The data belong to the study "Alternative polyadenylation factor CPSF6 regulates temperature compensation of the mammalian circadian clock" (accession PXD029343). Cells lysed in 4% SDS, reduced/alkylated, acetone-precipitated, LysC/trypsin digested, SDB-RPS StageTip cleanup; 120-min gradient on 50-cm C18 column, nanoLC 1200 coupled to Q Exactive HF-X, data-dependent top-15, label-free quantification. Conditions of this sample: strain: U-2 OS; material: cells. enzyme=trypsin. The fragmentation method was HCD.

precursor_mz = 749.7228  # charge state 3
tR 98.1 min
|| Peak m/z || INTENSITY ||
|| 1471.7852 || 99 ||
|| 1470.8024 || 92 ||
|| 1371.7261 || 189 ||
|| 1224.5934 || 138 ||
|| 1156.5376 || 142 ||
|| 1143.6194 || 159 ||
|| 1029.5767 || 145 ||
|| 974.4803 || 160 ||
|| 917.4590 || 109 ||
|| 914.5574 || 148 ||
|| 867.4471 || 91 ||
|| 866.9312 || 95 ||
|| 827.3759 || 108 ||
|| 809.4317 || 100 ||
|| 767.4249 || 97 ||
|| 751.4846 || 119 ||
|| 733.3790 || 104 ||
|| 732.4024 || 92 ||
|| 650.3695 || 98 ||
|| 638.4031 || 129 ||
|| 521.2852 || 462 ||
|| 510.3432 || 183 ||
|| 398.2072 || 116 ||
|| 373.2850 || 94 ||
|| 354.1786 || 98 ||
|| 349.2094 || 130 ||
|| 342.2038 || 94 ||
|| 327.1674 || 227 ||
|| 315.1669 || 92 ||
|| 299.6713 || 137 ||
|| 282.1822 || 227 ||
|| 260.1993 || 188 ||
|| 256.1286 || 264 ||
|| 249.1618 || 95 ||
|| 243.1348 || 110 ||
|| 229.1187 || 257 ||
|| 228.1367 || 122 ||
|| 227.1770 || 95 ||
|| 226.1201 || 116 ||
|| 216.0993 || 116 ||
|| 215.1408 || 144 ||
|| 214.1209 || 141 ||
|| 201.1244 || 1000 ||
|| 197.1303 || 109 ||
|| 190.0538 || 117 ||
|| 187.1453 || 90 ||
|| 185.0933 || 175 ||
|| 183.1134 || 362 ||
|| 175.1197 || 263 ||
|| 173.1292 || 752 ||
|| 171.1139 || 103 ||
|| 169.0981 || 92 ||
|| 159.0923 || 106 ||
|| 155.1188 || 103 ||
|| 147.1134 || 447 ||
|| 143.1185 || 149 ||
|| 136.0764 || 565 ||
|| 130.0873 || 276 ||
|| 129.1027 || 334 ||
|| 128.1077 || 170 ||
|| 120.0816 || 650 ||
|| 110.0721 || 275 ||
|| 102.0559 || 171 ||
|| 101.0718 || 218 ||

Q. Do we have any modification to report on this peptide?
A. Affirmative: deamidation on N6 and oxidation on M7.

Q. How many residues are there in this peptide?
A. Number of residues: 19.

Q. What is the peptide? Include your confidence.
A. VTVNTN[+0.9840]M[+15.9949]VDLNDYLQHILK (0.95)

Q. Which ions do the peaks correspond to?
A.
201.12	b2
173.13	a2
136.08	Imm-Y
147.11	y1
183.11	b2-H2O
129.10	y1-H2O
130.09	y1-NH3
110.07	Imm-H
229.12	internal-DL
282.18	b3-H2O
101.07	Imm-Q
1371.73	y11
260.20	y2
510.34	y4
974.48	y16^2+
1143.62	y9
914.56	y7
1029.58	y8
214.12	internal-VN
638.40	y5
228.14	internal-LN
751.48	y6
216.10	internal-NT
917.46	y15^2+
809.43	y13^2+
227.18	internal-IL
866.93	y14^2+
373.29	y3
1470.80	y12
315.17	internal-TVN
187.15	y3^2+

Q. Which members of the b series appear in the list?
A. b2.

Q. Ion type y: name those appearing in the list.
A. y1, y2, y3, y4, y5, y6, y7, y8, y9, y11, y12, y13, y14, y15 and y16.

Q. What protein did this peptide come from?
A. Coatomer subunit beta (COPB1, P53618), residues 853 to 871.